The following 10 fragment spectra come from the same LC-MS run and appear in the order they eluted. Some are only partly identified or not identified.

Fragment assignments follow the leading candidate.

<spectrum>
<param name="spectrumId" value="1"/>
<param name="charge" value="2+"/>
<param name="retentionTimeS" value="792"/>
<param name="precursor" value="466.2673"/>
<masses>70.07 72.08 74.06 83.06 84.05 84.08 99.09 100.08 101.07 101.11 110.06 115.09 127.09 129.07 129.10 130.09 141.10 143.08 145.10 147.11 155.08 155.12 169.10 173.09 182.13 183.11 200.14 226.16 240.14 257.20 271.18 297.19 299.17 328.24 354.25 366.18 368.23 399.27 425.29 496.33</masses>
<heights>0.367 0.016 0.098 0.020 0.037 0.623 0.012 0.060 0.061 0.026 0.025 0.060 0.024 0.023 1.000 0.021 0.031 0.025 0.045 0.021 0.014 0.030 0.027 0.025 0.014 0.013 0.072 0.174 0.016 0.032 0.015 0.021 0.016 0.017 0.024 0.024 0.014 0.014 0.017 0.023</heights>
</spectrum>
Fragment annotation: no assignments
First choice: no peptide assigned

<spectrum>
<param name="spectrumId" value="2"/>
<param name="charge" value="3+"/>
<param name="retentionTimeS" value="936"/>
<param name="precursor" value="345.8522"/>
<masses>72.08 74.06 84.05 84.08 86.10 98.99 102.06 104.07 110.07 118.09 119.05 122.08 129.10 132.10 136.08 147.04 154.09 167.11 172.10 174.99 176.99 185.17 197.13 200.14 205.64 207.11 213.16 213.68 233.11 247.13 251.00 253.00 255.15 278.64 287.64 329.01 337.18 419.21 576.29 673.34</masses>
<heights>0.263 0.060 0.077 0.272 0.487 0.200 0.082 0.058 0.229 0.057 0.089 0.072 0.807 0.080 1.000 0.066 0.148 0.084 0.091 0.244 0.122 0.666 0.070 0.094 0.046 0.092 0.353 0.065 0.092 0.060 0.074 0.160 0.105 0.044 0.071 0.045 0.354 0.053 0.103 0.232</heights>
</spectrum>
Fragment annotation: 118.09 is y1 | 255.15 is y2 | 576.29 is y5 | 673.34 is y6 | 337.18 is y6 2+ | 207.11 is a2 | 419.21 is int(PPSH) | 72.08 is immonium V | 84.08 is immonium K-NH3 | 110.07 is immonium H | 136.08 is immonium Y
First choice: YAKPPSHHV, probable
Residues whose order the peaks leave open: Y1-K3, P5-H7

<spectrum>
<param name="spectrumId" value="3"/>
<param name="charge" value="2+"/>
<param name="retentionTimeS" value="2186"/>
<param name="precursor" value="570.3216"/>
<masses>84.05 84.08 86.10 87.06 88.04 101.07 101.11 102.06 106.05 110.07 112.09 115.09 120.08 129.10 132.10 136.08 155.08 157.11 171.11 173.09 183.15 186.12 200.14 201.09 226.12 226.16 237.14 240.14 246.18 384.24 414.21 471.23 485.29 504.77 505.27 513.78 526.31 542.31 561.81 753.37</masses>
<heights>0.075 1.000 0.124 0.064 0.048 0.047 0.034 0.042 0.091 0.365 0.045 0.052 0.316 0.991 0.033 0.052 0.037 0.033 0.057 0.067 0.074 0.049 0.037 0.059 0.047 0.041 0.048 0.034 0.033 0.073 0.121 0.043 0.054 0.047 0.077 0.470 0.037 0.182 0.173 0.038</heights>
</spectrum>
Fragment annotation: no assignments
First choice: none found

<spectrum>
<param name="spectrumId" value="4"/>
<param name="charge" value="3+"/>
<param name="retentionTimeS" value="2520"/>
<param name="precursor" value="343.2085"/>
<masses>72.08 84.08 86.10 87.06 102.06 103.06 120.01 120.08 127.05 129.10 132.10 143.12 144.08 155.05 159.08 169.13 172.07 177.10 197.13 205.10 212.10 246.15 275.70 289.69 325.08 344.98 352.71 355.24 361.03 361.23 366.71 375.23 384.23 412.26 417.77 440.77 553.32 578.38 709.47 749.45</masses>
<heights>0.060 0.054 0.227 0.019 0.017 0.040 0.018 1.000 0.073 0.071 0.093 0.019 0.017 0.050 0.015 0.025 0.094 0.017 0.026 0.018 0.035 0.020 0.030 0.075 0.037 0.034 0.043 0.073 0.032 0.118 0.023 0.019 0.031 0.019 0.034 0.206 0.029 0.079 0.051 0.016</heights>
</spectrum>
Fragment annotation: 132.10 is y1 | 709.47 is y6 | 355.24 is y6 2+ | 412.26 is y7 2+ | 440.77 is y8 2+ | 205.10 is b2 | 177.10 is a2 | 144.08 is int(GN-CO) | 169.13 is int(PV-CO) | 172.07 is int(GN) | 197.13 is int(PV) | 212.10 is int(NP) | 578.38 is int(PRKPV) | 72.08 is immonium V | 84.08 is immonium K-NH3 | 86.10 is immonium L/I | 87.06 is immonium N | 120.08 is immonium F
First choice: FGNPRKPVL, probable
Residues whose order the peaks leave open: P4-V8

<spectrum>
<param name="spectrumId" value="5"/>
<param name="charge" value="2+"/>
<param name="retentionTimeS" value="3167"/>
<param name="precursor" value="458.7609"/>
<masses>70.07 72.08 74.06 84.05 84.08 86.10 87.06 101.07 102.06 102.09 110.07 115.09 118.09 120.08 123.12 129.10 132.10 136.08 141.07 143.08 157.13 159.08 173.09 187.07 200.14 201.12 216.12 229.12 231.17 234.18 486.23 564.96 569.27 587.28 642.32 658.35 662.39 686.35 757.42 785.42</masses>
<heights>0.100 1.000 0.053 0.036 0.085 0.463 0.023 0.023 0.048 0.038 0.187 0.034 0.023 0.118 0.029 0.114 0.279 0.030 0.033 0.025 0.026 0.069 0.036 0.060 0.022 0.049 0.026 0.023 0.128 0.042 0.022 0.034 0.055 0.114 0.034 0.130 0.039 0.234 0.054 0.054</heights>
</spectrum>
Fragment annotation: 132.10 is y1 | 231.17 is y2 | 486.23 is b4 | 587.28 is b5 | 686.35 is b6 | 785.42 is b7 | 569.27 is b5-H2O | 658.35 is a6 | 757.42 is a7 | 201.12 is int(TV) | 72.08 is immonium V | 74.06 is immonium T | 84.05 is immonium E-H2O | 86.10 is immonium L/I | 102.06 is immonium E
First choice: REAETVVL, likely

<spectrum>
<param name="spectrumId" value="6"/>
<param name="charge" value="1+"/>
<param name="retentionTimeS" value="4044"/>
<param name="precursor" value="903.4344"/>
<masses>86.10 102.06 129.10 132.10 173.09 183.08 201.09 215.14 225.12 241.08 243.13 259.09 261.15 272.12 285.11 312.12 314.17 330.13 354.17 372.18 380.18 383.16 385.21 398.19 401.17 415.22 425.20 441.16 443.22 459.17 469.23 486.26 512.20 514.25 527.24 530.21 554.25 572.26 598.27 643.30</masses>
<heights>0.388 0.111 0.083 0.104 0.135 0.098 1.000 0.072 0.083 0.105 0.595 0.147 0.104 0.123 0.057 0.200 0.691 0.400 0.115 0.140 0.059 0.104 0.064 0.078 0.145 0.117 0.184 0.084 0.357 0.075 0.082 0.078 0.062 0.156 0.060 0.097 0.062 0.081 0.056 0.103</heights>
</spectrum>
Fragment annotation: 132.10 is y1 | 261.15 is y2 | 201.09 is b2 | 314.17 is b3 | 443.22 is b4 | 514.25 is b5 | 643.30 is b6 | 243.13 is y2-H2O | 372.18 is y3-H2O | 572.26 is y5-H2O | 425.20 is b4-H2O | 173.09 is a2 | 415.22 is a4 | 486.26 is a5 | 241.08 is int(EE-H2O) | 259.09 is int(EE) | 312.12 is int(EAE-H2O) | 330.13 is int(EAE) | 459.17 is int(EAEE) | 86.10 is immonium L/I | 102.06 is immonium E
First choice: AELEAEEL, probable; EAELEAEL, unlikely
Another sequence also explains some of the peaks.
Residues whose order the peaks leave open: A1-E2

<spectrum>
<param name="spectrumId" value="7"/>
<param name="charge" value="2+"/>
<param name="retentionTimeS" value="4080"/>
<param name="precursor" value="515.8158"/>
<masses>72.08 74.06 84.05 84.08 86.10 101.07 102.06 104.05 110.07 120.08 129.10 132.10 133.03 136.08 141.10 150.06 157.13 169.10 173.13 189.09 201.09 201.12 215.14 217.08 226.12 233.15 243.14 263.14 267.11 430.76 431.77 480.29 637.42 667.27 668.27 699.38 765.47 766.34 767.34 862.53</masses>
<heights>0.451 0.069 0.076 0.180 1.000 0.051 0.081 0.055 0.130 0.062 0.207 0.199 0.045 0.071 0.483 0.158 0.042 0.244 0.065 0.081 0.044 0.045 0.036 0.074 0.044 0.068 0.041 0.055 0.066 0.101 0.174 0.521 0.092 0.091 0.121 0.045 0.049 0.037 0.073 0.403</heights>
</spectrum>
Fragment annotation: 637.42 is y5 | 765.47 is y6 | 862.53 is y7 | 431.77 is y7 2+ | 480.29 is y8 2+ | 169.10 is b2 | 141.10 is a2 | 226.12 is int(PQ) | 72.08 is immonium V | 84.05 is immonium Q-NH3 | 86.10 is immonium L/I | 101.07 is immonium Q | 110.07 is immonium H
First choice: APPQHLIRV, probable
Residues whose order the peaks leave open: H5-V9

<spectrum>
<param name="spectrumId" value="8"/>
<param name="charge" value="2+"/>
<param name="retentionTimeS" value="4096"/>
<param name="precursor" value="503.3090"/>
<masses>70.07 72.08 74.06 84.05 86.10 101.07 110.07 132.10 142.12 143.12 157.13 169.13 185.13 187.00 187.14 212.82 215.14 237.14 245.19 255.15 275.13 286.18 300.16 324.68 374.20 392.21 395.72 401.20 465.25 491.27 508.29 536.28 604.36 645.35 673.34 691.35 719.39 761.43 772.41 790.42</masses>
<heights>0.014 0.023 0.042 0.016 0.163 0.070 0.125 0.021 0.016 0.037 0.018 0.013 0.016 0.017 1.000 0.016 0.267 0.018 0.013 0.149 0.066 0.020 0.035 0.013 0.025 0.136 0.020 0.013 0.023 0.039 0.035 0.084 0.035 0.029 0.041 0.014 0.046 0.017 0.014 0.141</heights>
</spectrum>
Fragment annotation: 132.10 is y1 | 245.19 is y2 | 215.14 is b2 | 536.28 is b5 | 761.43 is b7 | 187.14 is a2 | 508.29 is a5 | 70.07 is immonium P | 74.06 is immonium T | 86.10 is immonium L/I | 110.07 is immonium H
First choice: ITPHSKPIL, unlikely; GELVHKPLL, unlikely
Another sequence also explains some of the peaks.
Likely also present: TLADLVHHV, 2+, precursor 502.78. Ions: 255.15 is y2 | 286.18 is b3 | 392.21 is y3 | 401.20 is b4 | 491.27 is y4 | 604.36 is y5 | 719.39 is y6 | 790.42 is y7

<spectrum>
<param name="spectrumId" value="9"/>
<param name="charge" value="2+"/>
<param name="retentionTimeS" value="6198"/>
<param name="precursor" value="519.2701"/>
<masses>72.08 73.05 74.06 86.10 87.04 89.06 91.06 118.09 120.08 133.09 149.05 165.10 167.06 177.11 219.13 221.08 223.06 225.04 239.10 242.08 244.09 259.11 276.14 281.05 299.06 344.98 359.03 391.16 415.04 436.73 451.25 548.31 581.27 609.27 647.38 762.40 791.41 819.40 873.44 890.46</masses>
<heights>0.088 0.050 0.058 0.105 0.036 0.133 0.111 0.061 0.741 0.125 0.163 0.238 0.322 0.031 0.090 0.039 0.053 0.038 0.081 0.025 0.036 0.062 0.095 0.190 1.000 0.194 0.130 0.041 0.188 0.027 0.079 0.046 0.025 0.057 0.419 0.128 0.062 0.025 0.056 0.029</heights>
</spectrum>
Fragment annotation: no assignments
First choice: unassigned

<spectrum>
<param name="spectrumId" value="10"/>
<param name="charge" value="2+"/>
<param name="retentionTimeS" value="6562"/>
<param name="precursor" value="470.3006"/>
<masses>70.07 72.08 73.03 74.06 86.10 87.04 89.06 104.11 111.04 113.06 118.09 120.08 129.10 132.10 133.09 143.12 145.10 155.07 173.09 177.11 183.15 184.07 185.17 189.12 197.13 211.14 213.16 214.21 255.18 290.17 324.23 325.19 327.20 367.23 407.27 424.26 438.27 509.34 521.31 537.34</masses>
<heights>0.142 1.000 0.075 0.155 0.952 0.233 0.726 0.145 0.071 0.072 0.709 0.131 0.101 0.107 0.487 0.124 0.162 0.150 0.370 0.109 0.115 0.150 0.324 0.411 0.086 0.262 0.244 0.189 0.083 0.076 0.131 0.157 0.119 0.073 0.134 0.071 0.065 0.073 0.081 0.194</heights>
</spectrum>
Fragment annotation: 118.09 is y1 | 189.12 is y2 | 290.17 is y3 | 213.16 is b2 | 327.20 is b3 | 424.26 is b4 | 537.34 is b5 | 185.17 is a2 | 509.34 is a5 | 145.10 is int(TA-CO) | 173.09 is int(TA) | 183.15 is int(PL-CO) | 211.14 is int(PL) | 324.23 is int(PLI) | 325.19 is int(LNP) | 438.27 is int(LNPL) | 70.07 is immonium P | 72.08 is immonium V | 74.06 is immonium T | 86.10 is immonium L/I
First choice: VLNPLITAV, confident
Residues whose order the peaks leave open: V1-L2

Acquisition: The analysed material came from Homo sapiens. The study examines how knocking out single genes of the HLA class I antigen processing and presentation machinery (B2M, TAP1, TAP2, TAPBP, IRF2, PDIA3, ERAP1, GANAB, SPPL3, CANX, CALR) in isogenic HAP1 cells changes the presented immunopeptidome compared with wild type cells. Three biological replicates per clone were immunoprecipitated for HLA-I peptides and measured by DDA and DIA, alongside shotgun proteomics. Conditions of this sample: strain: HAP1; material: cultured cells; extract: HLA class I immunopeptides (W6/32 immunoprecipitation). The peptides under study were measured in the absence of a protease digestion step. Spectra were acquired by HCD fragmentation; the instrument was Q Exactive HF.